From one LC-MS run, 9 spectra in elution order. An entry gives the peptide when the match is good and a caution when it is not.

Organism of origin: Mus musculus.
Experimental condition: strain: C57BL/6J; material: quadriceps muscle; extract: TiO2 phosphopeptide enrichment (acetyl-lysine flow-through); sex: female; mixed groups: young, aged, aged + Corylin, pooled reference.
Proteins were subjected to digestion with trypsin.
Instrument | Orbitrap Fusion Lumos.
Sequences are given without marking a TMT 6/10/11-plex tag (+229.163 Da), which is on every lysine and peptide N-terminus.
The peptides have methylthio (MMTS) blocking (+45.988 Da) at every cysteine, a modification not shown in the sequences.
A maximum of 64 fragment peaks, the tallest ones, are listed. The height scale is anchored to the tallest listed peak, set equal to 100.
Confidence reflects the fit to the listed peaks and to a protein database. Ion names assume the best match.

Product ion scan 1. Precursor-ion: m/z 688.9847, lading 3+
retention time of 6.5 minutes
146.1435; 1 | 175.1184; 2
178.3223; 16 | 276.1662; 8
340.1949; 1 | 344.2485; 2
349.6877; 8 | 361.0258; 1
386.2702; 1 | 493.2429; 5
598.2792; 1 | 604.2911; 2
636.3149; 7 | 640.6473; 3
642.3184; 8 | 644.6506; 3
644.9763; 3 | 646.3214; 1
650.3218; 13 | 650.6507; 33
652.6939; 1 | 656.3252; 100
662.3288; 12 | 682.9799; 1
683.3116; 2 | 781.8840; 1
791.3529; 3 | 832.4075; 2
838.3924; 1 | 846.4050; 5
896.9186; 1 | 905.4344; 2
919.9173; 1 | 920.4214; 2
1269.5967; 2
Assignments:
175.1184  y1
276.1662  y2
340.1949  b4-H3PO4^2+
349.6877  y5^2+
386.2702  b1
493.2429  y8^2+
656.3252  precursor-H3PO4^3+
662.3288  a3
682.9799  precursor-H2O^3+
683.3116  precursor-NH3^3+
781.8840  b12-H3PO4^2+
791.3529  y14-H3PO4^2+
846.4050  b13-H3PO4^2+
1269.5967  b10-H3PO4
Candidate sequences: {"RS(ph)HSSSEASEHRETR": 0.45, "RSHS(ph)SSEASEHRETR": 0.40, "RSHSS(ph)SEASEHRETR": 0.05}
The fragments leave the site open.

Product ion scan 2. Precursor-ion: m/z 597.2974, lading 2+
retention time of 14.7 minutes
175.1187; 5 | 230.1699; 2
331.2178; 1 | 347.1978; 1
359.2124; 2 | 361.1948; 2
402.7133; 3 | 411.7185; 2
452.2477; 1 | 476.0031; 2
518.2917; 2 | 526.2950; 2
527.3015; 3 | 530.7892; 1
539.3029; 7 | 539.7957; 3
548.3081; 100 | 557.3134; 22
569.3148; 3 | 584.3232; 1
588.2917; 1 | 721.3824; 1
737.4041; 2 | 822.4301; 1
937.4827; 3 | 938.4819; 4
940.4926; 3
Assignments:
175.1187  y1
230.1699  intact tag
331.2178  a1
359.2124  b1
361.1948  b5-H3PO4^2+
411.7185  b6-H3PO4^2+
527.3015  b3-H3PO4
548.3081  precursor-H3PO4^2+
569.3148  y5
584.3232  b4-H3PO4
588.2917  precursor-H2O^2+
721.3824  b5-H3PO4
737.4041  y7-H3PO4
822.4301  b6-H3PO4
Candidate sequences: {"EVS(ph)GHTVR": 0.99}
Matched intensity: 71% | Order taken from the database: V2-S3, G4-V7

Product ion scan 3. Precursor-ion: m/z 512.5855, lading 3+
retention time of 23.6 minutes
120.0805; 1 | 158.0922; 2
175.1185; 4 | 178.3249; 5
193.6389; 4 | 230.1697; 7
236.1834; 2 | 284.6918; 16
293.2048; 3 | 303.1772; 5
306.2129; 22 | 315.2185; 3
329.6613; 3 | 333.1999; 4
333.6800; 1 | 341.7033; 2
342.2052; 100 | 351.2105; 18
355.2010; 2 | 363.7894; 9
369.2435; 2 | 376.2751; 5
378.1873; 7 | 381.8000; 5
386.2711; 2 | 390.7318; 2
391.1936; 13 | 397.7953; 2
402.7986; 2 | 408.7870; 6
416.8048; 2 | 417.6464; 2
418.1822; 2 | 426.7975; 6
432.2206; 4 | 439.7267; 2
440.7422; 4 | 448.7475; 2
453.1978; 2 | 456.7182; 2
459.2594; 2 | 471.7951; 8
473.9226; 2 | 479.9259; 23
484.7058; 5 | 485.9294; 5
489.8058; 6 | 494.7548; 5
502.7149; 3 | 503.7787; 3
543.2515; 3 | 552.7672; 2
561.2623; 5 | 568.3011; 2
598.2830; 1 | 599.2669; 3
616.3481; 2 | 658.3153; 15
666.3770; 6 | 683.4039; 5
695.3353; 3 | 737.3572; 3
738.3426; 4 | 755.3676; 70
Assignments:
158.0922  y1-NH3
175.1185  y1
193.6389  b1^2+
230.1697  intact tag
284.6918  b3-H3PO4^2+
303.1772  y3
329.6613  y6^2+
333.6800  b3^2+
342.2052  b4-H3PO4^2+
378.1873  y7^2+
386.2711  b1
390.7318  b5-H3PO4^2+
391.1936  b4^2+
432.2206  y4
453.1978  internal PPEE
479.9259  precursor-H3PO4^3+
503.7787  b7-H3PO4^2+
543.2515  y5-H2O
552.7672  b7^2+
561.2623  y5
568.3011  b8-H3PO4^2+
658.3153  y6
683.4039  b4-H3PO4
737.3572  y7-H2O
738.3426  y7-NH3
755.3676  y7
Candidate sequences: {"RLS(ph)DPPEEAGR": 0.99}
Matched intensity: 65% | Order taken from the database: L2-S3, A9-G10

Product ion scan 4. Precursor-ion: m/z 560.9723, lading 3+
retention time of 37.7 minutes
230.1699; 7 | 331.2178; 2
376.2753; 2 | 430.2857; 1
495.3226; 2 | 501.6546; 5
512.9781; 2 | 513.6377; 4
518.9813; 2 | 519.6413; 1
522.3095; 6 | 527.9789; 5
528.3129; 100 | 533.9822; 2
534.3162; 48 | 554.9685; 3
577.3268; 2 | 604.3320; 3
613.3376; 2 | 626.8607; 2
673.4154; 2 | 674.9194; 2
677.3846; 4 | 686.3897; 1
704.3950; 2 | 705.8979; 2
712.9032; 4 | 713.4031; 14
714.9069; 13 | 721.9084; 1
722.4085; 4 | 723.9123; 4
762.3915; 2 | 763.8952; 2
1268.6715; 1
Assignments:
230.1699  intact tag
331.2178  b1
376.2753  y1
430.2857  b2
495.3226  b5^2+
528.3129  precursor-H3PO4^3+
554.9685  precursor-H2O^3+
577.3268  y6-H3PO4^2+
604.3320  b7-H3PO4^2+
626.8607  y7-H3PO4^2+
Candidate sequences: {"TVTTKCS(ph)K": 0.90, "TVT(ph)TKCSK": 0.05}
The fragments leave the site open.
Matched intensity: 47% | Order taken from the database: T3-K5, C6-S7

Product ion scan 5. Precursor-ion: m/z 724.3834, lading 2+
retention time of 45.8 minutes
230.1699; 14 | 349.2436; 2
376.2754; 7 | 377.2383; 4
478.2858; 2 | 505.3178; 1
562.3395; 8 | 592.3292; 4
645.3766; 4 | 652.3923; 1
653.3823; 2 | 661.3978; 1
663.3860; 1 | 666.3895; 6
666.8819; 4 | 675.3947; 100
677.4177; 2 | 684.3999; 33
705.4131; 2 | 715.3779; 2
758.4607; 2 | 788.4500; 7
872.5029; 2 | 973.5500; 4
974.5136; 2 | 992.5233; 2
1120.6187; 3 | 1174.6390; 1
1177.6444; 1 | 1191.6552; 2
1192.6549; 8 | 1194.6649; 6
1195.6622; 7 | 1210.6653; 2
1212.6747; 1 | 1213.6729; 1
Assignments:
230.1699  intact tag
349.2436  a1
376.2754  y1
377.2383  b1
478.2858  b2
505.3178  y2
562.3395  y3
592.3292  b3
645.3766  y4-H3PO4
675.3947  precursor-H3PO4^2+
677.4177  a4
705.4131  b4
715.3779  precursor-H2O^2+
758.4607  y5-H3PO4
788.4500  b5-H3PO4
872.5029  y6-H3PO4
973.5500  y7-H3PO4
974.5136  b7-H3PO4
Candidate sequences: {"FTNIT(ph)GEK": 0.99}
Matched intensity: 67% | Order taken from the database: none

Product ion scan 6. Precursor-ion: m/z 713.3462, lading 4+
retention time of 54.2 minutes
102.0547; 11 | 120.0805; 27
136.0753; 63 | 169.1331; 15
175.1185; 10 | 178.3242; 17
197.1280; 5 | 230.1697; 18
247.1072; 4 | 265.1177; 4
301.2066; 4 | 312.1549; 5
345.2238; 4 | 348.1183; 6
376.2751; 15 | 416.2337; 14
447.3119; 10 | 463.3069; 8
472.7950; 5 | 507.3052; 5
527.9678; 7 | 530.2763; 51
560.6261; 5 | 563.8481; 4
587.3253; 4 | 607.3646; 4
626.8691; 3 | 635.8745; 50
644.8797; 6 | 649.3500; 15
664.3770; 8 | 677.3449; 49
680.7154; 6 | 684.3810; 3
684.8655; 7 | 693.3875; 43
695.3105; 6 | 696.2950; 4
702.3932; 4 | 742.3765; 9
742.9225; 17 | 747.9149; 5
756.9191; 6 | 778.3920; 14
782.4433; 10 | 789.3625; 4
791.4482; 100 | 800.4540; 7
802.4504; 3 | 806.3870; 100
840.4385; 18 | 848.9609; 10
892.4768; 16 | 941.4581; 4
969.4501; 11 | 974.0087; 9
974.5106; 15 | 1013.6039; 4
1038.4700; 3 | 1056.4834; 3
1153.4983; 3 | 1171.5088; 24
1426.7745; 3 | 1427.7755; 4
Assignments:
102.0547  E immonium
120.0805  F immonium
136.0753  Y immonium
169.1331  internal PV-CO
175.1185  y1
197.1280  internal PV
230.1697  intact tag
301.2066  b1
312.1549  internal DPV
345.2238  y3
416.2337  b2
472.7950  y6^2+
507.3052  y7-H3PO4^2+
530.2763  b3
560.6261  y13^3+
563.8481  y8-H3PO4^2+
587.3253  y5
607.3646  y9-H3PO4^2+
635.8745  y10-H3PO4^2+
649.3500  a4
677.3449  b4
684.8655  y10^2+
693.3875  y11-H3PO4^2+
742.3765  y11^2+
742.9225  y12-H3PO4^2+
778.3920  a5
789.3625  b5-NH3
791.4482  y13-H3PO4^2+
806.3870  b5
840.4385  y13^2+
848.9609  y14-H3PO4^2+
892.4768  y15-H3PO4^2+
941.4581  y15^2+
969.4501  b6
974.0087  y16-H3PO4^2+
974.5106  y16-H3PO4^2+ iso1
1013.6039  y7-H3PO4
1038.4700  b7-H2O
1056.4834  b7
1153.4983  b8-H2O
1171.5088  b8
Candidate sequences: {"ADNFEYSDPVDGSIS(ph)KNQGLR": 0.99}
Matched intensity: 84% | Order taken from the database: P9-V10, G12-S15, N17-Q18, G19-L20

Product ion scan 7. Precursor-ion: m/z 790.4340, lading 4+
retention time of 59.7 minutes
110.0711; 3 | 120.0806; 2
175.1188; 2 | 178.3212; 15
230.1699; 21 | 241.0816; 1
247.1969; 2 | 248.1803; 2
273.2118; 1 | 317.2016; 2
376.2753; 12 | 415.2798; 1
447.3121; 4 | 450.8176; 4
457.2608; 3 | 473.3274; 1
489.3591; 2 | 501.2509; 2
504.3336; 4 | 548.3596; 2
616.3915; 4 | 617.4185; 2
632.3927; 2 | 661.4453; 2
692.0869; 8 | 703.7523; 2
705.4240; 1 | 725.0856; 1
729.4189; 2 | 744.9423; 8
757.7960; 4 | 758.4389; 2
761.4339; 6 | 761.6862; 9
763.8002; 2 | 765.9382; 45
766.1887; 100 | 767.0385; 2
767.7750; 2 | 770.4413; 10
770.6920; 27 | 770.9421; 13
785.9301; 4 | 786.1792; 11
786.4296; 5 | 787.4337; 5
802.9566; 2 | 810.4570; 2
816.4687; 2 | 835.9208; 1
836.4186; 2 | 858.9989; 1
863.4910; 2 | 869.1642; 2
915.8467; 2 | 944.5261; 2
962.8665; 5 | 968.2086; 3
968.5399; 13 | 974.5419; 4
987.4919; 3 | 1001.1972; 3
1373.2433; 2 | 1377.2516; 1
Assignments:
230.1699  intact tag
317.2016  b1
376.2753  y1
457.2608  b3-H3PO4
504.3336  y2
616.3915  y6^2+
632.3927  y3
692.0869  y11^3+
729.4189  b10-H3PO4^2+
744.9423  y8^2+
761.4339  y4
765.9382  precursor-H3PO4^4+
766.1887  precursor-H3PO4^4+ iso1
785.9301  precursor-H2O^4+
786.1792  precursor-NH3^4+
786.4296  precursor-NH3^4+ iso1
835.9208  b11^2+
836.4186  b11^2+ iso1
858.9989  y10^2+
987.4919  b8-H3PO4
Candidate sequences: {"SAS(ph)QSSLDKLDQELKEQQK": 0.45, "SASQS(ph)SLDKLDQELKEQQK": 0.30, "SASQSS(ph)LDKLDQELKEQQK": 0.20}
The fragments leave the site open.

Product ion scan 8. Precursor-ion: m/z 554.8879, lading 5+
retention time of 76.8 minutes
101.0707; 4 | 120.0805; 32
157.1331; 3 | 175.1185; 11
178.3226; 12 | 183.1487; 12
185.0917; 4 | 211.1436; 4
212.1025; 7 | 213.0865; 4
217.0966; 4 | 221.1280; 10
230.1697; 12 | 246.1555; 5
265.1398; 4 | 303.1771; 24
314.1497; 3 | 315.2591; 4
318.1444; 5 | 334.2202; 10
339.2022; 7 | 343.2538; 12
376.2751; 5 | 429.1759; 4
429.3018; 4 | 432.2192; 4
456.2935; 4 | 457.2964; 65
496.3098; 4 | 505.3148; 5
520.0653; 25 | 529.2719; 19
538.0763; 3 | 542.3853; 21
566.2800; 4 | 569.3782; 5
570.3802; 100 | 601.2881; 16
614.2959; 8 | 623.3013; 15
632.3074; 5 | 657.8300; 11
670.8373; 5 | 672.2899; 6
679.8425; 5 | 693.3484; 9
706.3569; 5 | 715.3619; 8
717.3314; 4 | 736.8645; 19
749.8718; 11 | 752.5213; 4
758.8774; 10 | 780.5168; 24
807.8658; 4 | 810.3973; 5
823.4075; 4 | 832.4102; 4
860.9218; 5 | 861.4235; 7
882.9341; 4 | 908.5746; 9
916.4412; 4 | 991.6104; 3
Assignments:
101.0707  Q immonium
120.0805  F immonium
175.1185  y1
183.1487  internal LP-CO
211.1436  internal LP
230.1697  intact tag
265.1398  y4^2+
303.1771  y2
315.2591  a1
339.2022  internal PIQ
343.2538  b1
429.3018  a2
432.2192  y3
457.2964  b2
529.2719  y4
542.3853  a3
566.2800  y9-H3PO4^2+
570.3802  b3
623.3013  y10-H3PO4^2+
672.2899  y10^2+
679.8425  y11-H3PO4^2+
715.3619  y12-H3PO4^2+
752.5213  a5
758.8774  y13-H3PO4^2+
780.5168  b5
807.8658  y13^2+
832.4102  y14-H3PO4^2+
882.9341  y15-H3PO4^2+
908.5746  b6
991.6104  b7-H2O
Candidate sequences: {"INLPIQTFSALNFRETS(ph)PEQR": 0.85, "INLPIQTFSALNFRET(ph)SPEQR": 0.10}
The fragments leave the site open.
Matched intensity: 65% | Order taken from the database: P4-I5, T7-F8, S9-L11, N12-S17

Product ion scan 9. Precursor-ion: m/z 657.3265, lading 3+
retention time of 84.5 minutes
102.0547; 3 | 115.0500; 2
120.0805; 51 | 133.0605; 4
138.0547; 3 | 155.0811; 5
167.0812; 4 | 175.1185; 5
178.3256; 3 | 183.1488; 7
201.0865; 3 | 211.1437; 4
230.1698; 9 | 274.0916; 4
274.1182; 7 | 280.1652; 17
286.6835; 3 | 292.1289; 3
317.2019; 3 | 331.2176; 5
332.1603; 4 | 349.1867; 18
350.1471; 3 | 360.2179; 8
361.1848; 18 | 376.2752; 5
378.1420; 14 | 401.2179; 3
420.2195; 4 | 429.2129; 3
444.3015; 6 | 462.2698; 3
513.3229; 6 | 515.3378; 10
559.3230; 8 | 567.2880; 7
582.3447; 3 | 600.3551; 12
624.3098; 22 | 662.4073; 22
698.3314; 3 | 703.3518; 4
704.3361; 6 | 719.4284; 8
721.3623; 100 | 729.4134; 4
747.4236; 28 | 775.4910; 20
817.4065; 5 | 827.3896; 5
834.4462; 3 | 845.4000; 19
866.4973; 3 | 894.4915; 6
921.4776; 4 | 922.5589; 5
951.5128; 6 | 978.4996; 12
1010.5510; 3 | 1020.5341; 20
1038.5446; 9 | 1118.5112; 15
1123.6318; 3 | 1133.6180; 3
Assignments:
120.0805  F immonium
155.0811  internal PG
175.1185  y1
183.1488  internal LP-CO
211.1437  internal LP
230.1698  intact tag
274.1182  internal FGS-H2O
292.1289  internal FGS
331.2176  b1
361.1848  y7^2+
420.2195  y4
444.3015  b2
513.3229  b3-H3PO4
567.2880  y5
600.3551  b4-H3PO4
624.3098  y6
698.3314  b4
703.3518  y7-H2O
704.3361  y7-NH3
721.3623  y7
747.4236  b5-H3PO4
817.4065  a5
827.3896  b5-H2O
834.4462  y8
845.4000  b5
894.4915  b6-H3PO4
921.4776  y9
951.5128  b7-H3PO4
978.4996  y10
1038.5446  b8-H3PO4
1118.5112  b8-H2O
Candidate sequences: {"TLS(ph)SFFGSLPGFSSAR": 0.95}
Matched intensity: 64% | Order taken from the database: S3-S4, S13-A15